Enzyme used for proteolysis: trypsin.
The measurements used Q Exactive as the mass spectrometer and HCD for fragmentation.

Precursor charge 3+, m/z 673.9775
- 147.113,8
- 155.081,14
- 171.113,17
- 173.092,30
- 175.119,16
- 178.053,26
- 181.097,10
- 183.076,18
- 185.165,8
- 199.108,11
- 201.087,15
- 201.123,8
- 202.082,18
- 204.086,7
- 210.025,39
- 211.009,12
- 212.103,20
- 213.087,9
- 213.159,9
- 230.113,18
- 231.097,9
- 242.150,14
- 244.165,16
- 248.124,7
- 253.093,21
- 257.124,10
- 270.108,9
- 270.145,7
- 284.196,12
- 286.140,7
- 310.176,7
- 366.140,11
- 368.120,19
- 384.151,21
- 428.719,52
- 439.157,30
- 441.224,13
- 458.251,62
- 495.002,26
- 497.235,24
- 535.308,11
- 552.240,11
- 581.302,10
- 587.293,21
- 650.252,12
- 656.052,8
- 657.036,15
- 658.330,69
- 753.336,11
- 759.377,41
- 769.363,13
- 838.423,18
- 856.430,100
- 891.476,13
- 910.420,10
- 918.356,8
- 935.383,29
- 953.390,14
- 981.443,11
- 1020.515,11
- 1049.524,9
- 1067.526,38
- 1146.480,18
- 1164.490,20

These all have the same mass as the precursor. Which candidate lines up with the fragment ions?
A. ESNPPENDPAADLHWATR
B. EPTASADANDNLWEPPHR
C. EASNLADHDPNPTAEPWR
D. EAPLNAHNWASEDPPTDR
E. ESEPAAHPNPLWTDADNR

C, peptide EASNLADHDPNPTAEPWR.

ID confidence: confident, 99%
Peak labels:
171.113: PT-CO internal
173.092: a2
175.119: y1
181.097: PT-H2O internal
183.076: b2-H2O
199.108: PT internal
201.087: b2
202.082: SN internal
212.103: PN internal
213.087: DP internal
253.093: DH internal
270.108: b3-H2O
270.145: PTA internal
368.120: DHD internal
384.151: b4-H2O
428.719: y7++
439.157: ADHD internal
441.224: y3-NH3
458.251: y3
497.235: b5-H2O
587.293: y4
658.330: y5
753.336: y13++
759.377: y6
838.423: y7-H2O
856.430: y7
910.420: y16++
935.383: b9-H2O
953.390: b9
1049.524: y9-H2O
1067.526: y9
1146.480: b11-H2O
1164.490: b11